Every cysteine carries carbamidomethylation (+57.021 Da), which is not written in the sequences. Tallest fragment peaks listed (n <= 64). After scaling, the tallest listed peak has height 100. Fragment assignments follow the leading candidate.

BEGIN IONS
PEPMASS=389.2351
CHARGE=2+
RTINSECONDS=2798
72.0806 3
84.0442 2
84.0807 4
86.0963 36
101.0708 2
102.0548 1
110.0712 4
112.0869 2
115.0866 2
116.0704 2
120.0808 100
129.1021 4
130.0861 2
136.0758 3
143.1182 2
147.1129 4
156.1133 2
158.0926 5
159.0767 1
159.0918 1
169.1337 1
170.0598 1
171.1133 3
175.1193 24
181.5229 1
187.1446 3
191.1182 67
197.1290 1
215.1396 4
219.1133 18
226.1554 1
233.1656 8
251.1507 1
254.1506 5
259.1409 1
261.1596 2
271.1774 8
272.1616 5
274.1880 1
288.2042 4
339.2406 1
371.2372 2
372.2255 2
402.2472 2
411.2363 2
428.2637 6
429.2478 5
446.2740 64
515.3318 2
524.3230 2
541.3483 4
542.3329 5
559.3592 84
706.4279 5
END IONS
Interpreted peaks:
| m/z | ion |
|---|---|
| 86.0963 | imm(L/I) |
| 112.0869 | imm(R-NH3) |
| 120.0808 | imm(F) |
| 143.1182 | LG-CO internal |
| 158.0926 | y1-NH3 |
| 159.0767 | GT internal |
| 171.1133 | LG internal |
| 175.1193 | y1 |
| 187.1446 | TL-CO internal |
| 191.1182 | a2 |
| 197.1290 | TL-H2O internal |
| 215.1396 | TL internal |
| 219.1133 | b2 |
| 233.1656 | FL-CO internal |
| 254.1506 | LGT-H2O internal |
| 261.1596 | FL internal |
| 271.1774 | y2-NH3 |
| 272.1616 | LGT internal |
| 288.2042 | y2 |
| 372.2255 | y3-NH3 |
| 428.2637 | y4-H2O |
| 429.2478 | y4-NH3 |
| 446.2740 | y4 |
| 541.3483 | y5-H2O |
| 542.3329 | y5-NH3 |
| 559.3592 | y5 |
| 706.4279 | y6 |
Possible identities:
* AFLGTLR | 0.99
Modifications: none | Molecular formula: C36H60N10O9 | Theoretical neutral mass: 776.4545 Da | Error: +1.5 ppm | Bonds covered: 5 of 6 | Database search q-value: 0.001 | Order taken from the database: G4-T5

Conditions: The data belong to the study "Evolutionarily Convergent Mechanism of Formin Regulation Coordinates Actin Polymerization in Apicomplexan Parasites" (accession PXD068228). This one is from Toxoplasma gondii ME49. The sample was digested using trypsin. What were the spectra measured on? Orbitrap Eclipse.